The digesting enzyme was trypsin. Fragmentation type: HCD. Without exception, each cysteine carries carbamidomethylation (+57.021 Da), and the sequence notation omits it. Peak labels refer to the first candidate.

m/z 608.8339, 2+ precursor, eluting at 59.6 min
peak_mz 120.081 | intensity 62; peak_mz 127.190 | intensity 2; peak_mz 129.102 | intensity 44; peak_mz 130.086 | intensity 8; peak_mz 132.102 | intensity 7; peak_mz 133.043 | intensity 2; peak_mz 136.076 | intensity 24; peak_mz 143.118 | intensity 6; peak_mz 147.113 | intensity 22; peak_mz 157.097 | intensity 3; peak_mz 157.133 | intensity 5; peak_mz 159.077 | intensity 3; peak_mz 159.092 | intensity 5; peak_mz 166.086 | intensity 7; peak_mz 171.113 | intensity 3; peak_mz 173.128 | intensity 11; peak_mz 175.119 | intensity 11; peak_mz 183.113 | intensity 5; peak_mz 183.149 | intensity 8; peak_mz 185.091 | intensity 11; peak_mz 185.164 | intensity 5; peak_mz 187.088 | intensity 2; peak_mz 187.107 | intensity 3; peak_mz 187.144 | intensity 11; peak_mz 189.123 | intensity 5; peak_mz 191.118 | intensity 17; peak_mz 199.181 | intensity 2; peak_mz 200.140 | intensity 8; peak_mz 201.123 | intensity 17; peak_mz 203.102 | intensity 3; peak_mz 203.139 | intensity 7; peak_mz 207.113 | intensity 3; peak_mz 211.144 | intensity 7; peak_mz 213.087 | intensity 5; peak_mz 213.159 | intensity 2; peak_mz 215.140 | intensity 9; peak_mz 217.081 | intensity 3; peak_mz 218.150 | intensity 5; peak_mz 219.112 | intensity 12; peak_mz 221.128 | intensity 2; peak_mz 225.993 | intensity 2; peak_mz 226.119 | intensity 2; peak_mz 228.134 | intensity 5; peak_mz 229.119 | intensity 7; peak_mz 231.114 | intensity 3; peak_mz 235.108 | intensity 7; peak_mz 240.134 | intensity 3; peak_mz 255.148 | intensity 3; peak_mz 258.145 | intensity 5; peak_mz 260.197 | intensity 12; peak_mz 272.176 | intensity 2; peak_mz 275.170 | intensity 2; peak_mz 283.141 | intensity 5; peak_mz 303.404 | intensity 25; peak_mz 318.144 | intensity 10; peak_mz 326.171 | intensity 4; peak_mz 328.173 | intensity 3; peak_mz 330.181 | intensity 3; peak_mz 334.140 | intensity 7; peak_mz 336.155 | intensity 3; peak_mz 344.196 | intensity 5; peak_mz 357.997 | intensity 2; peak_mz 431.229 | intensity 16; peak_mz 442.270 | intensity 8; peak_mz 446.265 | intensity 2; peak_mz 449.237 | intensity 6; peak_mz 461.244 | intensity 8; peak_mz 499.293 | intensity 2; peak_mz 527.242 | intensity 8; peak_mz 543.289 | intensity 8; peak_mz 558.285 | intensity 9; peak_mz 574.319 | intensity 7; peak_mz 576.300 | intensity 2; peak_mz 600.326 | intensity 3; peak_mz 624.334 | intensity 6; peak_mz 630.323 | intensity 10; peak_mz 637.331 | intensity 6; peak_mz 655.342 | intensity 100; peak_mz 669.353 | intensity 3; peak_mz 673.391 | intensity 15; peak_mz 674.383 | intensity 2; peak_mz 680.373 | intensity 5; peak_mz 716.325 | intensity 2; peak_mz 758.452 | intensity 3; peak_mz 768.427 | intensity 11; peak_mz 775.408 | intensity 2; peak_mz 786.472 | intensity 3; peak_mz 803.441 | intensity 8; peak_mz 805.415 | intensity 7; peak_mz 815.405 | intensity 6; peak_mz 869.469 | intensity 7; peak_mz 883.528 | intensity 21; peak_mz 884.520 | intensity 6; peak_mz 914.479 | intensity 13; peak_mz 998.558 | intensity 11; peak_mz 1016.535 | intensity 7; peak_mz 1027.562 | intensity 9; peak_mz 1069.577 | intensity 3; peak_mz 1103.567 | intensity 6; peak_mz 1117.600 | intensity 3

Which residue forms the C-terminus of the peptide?
K (lysine).

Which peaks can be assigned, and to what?
147.113,y1 +K
260.197,y2 +I
446.265,y4 +AD
574.319,y5 +Q
673.391,y6 +V
786.472,y7 +I
883.528,y8 +P
442.270,y8(2+)
998.558,y9 +D
1069.577,y10 +A
219.112,b2 +FA
334.140,b3 +D
129.102,y1-18
130.086,y1-17
191.118,a2
600.326,precursor-17(2+)
326.171,int. DPI
624.334,int. PIVQAD
120.081,imm(F)

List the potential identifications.
  FADPIVQADIK, 0.99

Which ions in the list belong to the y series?
y1, y2, y4, y5, y6, y7, y8, y9 and y10.

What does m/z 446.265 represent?
m/z 446.265 is due to y4, that is, the last 4 residues (ADIK), charge 1+.

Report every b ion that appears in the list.
b2 and b3.

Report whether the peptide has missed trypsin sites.
Missed cleavages: none.